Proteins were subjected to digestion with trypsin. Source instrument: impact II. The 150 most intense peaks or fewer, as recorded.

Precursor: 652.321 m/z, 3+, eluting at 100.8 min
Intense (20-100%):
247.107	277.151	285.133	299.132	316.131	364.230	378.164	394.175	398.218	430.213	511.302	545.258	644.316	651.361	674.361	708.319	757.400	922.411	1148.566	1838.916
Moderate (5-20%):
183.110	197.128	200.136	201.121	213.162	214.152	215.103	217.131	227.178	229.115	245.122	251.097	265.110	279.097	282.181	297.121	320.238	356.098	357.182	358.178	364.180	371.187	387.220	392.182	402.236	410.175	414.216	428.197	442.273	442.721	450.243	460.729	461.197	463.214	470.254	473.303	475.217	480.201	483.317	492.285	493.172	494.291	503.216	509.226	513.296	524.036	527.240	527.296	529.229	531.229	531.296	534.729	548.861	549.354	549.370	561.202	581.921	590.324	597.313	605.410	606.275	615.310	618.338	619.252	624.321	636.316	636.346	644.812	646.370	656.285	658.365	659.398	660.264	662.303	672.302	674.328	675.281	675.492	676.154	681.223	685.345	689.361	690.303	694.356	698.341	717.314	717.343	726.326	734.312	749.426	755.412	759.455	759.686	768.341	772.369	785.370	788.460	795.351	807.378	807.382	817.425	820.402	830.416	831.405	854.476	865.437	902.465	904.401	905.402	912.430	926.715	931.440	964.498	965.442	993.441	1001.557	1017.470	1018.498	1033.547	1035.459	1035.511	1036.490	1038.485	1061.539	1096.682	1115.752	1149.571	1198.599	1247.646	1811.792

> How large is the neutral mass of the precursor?
1953.941 Da = 3 × (m/z − 1.00728).

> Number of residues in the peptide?
The peptide is 16 residues long.

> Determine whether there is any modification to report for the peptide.
Modifications to report: none.

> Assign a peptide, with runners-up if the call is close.
STQLDYVDLYIIHFPM (confidence 0.99)

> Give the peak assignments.
708.319 is b6, 757.400 is y6, 644.316 is y5, 545.258 is b5, 511.302 is internal IIHF, 364.230 is internal IIH, 922.411 is b8, 394.175 is y3, 398.218 is internal IHF, 299.132 is b3-H2O, 1148.566 is y9, 247.107 is y2, 378.164 is internal DYV, 527.296 is internal YIIH, 1035.511 is b9, 392.182 is internal LDY, 527.240 is b5-H2O, 690.303 is b6-H2O, 1149.571 is y9 isotope, 905.402 is b8-NH3, 1033.547 is y8, 624.321 is y10++, 807.382 is b7, 1017.470 is b9-H2O, 1247.646 is y10, 904.401 is b8-H2O, 615.310 is y10-H2O++, 531.229 is y4, 460.729 is y7++

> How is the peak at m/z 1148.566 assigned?
m/z 1148.566 is labelled y9, which refers to the last 9 residues (DLYIIHFPM), charge 1+.

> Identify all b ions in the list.
b5, b6, b7, b8 and b9.

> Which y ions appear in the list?
y2, y3, y4, y5, y6, y7, y8, y9 and y10.